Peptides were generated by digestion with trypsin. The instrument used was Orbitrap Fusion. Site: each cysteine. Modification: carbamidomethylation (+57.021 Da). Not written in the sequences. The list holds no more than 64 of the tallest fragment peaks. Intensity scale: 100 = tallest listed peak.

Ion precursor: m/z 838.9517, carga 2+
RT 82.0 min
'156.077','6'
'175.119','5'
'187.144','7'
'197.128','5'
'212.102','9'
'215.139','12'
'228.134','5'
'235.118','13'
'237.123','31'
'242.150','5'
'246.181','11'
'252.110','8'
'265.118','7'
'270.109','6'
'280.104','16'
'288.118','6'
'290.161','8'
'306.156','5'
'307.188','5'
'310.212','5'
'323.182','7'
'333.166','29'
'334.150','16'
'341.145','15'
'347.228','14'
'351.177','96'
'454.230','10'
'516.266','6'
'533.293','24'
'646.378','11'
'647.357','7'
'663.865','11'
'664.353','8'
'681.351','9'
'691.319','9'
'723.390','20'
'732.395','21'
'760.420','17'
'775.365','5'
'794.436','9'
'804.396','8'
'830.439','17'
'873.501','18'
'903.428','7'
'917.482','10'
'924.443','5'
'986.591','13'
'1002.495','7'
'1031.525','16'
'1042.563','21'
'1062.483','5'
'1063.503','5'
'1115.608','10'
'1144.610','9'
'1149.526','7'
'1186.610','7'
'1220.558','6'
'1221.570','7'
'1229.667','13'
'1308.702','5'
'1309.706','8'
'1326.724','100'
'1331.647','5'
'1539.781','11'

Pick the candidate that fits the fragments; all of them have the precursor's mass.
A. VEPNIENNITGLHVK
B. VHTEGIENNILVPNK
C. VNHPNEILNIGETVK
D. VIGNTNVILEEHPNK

Answer: C

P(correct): 0.99
Fragment annotation: y2 246.181; y3 347.228; y5 533.293; y6 646.378; y7 760.420; y8 873.501; y9 986.591; y11 1229.667; y12 1326.724; y12++ 663.865; y13++ 732.395; b3 351.177; b6 691.319; b7 804.396; b8 917.482; b9 1031.525; b9++ 516.266; b10 1144.610; y12-H2O 1308.702; y12-NH3 1309.706; y13-H2O++ 723.390; b3-H2O 333.166; b3-NH3 334.150; a3 323.182; prec-NH3++ 830.439; int. PN 212.102; int. LN 228.134; int. HP 235.118; int. NH 252.110; int. GET-H2O 270.109; int. GET 288.118; int. PNE 341.145; int. PNEI 454.230; int. PNEILN 681.351